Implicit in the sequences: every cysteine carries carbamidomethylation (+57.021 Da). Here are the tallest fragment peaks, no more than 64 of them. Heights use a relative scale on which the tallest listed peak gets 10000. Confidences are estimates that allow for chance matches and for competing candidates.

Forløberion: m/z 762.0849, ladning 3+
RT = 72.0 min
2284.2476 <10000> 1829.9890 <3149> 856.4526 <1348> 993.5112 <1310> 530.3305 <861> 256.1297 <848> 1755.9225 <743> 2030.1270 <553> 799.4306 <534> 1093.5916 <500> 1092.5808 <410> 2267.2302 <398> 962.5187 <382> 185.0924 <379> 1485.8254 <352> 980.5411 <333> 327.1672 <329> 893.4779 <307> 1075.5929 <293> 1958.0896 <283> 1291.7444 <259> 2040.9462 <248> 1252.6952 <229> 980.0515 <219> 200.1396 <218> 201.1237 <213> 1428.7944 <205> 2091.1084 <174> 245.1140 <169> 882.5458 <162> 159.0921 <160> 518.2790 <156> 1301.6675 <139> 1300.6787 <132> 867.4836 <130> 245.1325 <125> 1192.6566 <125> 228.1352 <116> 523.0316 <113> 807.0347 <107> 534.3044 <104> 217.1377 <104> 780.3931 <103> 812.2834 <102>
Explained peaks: 185.09: b2 | 200.14: internal-AK | 201.12: internal-LS | 228.14: b5++ | 256.13: b3 | 327.17: b4 | 530.33: y4 | 534.30: b6-H2O | 780.39: b8 | 799.43: y7 | 856.45: y8 | 893.48: b9 | 993.51: y9 | 1075.59: b11-H2O | 1092.58: y10 | 1093.59: b11 | 1192.66: b12 | 1291.74: b13 | 1428.79: b14 | 1485.83: b15 | 1829.99: y17 | 1958.09: y18 | 2284.25: p
Sequence: (ac)-AAAAKPNNLSLVVHGPGDLRLE
Reliability: 0.99
Lower-ranked matches: nothing close
Elemental formula: C100H166N30O31
Precursor error: -0.3 ppm
Bond coverage: 12 of 21
Species: Homo sapiens
Neutral mass: 2283.233 Da
Residues whose order the peaks leave open: A1-A2, P6-N8, S10-L11, P16-D18, L19-E22

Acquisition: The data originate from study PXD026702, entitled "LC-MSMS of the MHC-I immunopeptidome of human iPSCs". This sample is of Homo sapiens origin. Sample conditions: strain: Fibro-iPSC; material: cells; treatment: untreated; extract: MHC class I immunoprecipitation (W6/32). Digestion enzyme: none used. Instrument for these spectra: Q Exactive HF.